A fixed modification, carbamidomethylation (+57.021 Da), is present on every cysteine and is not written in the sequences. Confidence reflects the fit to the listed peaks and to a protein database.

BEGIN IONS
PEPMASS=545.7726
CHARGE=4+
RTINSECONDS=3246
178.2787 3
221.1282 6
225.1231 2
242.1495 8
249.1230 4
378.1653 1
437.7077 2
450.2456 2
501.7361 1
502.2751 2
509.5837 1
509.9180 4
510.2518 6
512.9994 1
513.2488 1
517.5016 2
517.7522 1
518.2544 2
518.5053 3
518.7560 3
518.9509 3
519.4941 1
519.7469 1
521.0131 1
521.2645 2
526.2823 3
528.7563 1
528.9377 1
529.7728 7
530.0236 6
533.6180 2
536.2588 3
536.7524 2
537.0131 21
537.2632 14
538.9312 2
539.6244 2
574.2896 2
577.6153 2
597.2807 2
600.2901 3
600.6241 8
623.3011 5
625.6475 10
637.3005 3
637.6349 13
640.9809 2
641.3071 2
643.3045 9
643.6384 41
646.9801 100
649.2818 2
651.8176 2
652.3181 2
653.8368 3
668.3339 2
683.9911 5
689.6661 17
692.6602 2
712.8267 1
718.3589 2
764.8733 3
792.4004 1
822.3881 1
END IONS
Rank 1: LQAM(ox)REEQNRTPLM(ox)FQR, 0.99
Share of listed intensity explained: 44%
Cleavages seen: 9 of 16
From protein: Voltage-dependent P/Q-type calcium channel subunit alpha-1A (Cacna1a, P97445)
Position in protein: 1925-1941
Species: Mus musculus
Precursor neutral mass: 2179.061 Da
Residues whose order the peaks leave open: R5-E6, N9-L13, F15-R17
Fragment assignments: 225.12 is b2-NH3; 242.15 is b2; 437.71 is b7++; 450.25 is y3; 501.74 is b8++; 517.50 is y16++++; 517.75 is y16++++ isotope; 529.77 is precursor-CH4SO++++; 530.02 is precursor-CH4SO++++ isotope; 574.29 is y13+++; 577.62 is b14+++; 597.28 is y4; 623.30 is y14+++; 646.98 is y15+++; 653.84 is y10++; 689.67 is y16+++; 718.36 is y11++; 792.40 is b13++

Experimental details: This one is from Mus musculus. Sample details: material: hippocampal synaptosomes; treatment: DSSO cross-linking. For digestion, trypsin was used. Acquired on LTQ Orbitrap with CID.